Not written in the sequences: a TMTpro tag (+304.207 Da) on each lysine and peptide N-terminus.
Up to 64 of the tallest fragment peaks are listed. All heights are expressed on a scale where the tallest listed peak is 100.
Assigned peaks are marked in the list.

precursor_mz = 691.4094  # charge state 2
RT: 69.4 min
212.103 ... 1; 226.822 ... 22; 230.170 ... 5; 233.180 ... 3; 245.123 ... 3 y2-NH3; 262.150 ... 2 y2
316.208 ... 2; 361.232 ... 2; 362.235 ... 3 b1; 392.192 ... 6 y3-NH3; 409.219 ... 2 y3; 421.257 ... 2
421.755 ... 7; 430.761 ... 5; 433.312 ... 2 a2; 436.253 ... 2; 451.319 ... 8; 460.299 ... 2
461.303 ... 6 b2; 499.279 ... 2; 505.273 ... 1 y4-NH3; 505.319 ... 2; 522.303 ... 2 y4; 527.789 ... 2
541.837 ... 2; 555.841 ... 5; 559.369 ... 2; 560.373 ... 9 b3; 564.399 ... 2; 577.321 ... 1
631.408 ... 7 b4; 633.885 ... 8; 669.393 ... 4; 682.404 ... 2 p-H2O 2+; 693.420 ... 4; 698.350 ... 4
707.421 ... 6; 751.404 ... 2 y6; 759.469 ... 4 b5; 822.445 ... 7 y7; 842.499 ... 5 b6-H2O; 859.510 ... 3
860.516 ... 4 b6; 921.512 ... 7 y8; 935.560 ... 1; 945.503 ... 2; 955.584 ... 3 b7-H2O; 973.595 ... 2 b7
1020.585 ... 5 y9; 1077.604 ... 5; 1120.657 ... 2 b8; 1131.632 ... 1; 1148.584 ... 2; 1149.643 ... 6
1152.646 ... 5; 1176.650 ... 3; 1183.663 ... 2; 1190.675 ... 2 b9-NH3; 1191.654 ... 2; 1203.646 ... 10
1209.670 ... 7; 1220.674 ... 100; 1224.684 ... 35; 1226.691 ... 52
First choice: GVVAQTLFSR (confident)
Modified residues: only the fixed ones
Precursor error: -0.5 ppm
Explained intensity: 20%
Bond coverage: 8 of 9
Organism: Bdellovibrio bacteriovorus

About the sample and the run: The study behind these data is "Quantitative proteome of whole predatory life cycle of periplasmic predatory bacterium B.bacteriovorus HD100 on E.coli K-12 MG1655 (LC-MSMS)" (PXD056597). The sample comes from Bdellovibrio bacteriovorus HD100. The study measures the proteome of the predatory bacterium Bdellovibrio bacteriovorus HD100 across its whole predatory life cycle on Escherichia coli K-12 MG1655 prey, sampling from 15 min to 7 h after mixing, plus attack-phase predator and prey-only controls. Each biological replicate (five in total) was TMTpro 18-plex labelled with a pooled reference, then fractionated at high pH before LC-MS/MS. Conditions of this sample: strain: HD100 and K-12 MG1655; material: cell pellet; genotype: wild type; medium: Ca/HEPES buffer. For digestion, trypsin was used. Measured on Orbitrap Fusion Lumos.